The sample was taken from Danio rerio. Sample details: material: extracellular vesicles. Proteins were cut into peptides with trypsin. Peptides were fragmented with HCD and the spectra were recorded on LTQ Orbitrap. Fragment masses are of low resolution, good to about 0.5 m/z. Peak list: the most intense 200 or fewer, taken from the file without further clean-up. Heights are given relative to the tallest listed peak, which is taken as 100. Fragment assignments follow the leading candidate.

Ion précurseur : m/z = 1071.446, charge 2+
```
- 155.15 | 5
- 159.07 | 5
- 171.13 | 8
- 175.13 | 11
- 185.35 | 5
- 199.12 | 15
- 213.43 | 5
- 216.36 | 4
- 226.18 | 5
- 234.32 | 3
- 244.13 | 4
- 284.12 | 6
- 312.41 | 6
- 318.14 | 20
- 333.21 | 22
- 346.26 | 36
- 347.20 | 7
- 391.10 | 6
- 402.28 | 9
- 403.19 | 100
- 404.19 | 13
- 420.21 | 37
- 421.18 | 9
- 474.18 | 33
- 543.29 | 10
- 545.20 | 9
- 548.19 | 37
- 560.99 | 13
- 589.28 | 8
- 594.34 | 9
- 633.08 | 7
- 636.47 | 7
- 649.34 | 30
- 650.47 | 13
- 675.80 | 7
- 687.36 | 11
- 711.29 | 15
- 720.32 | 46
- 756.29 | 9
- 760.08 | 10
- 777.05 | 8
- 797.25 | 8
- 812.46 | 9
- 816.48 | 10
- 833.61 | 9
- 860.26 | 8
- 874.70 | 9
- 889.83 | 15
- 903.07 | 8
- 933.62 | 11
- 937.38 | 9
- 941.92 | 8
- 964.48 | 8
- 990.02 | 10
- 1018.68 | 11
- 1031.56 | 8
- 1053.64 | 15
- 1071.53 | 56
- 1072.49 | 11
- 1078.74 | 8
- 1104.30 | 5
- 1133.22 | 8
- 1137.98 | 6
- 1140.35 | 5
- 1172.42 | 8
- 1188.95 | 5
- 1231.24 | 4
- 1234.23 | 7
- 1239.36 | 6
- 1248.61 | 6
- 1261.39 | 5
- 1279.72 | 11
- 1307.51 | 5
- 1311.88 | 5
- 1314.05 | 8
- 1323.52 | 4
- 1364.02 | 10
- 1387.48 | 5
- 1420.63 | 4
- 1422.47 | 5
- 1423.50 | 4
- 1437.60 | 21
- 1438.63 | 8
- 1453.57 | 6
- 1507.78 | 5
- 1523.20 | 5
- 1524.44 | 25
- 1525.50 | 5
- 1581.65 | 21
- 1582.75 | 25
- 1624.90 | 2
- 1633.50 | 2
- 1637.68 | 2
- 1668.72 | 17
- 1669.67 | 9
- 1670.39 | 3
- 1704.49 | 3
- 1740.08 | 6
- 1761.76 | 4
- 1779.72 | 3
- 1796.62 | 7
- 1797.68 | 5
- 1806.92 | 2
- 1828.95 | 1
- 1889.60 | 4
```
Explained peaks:
175.13: y1 +R
964.48: y8
1581.65: y13
1668.72: y14 +S
1796.62: y15 +Q
346.26: b3 +[+42.0106]-MAT
474.18: b4 +Q
1307.51: b11
1438.63: b12 +M
687.36: y6-NH3
1779.72: y15-NH3
889.83: y15-H2O 2+
543.29: b5-H2O
1420.63: b12-H2O
318.14: a3
1582.75: y13 iso1
1669.67: y14 iso1
1797.68: y15 iso1
Possible sequences:
1) [+42.0106]-MATQSDLM[+15.9949]ELEMAMDPDR	moderate
2) [+42.0106]-MATQSDLMELEMAM[+15.9949]DPDR	very low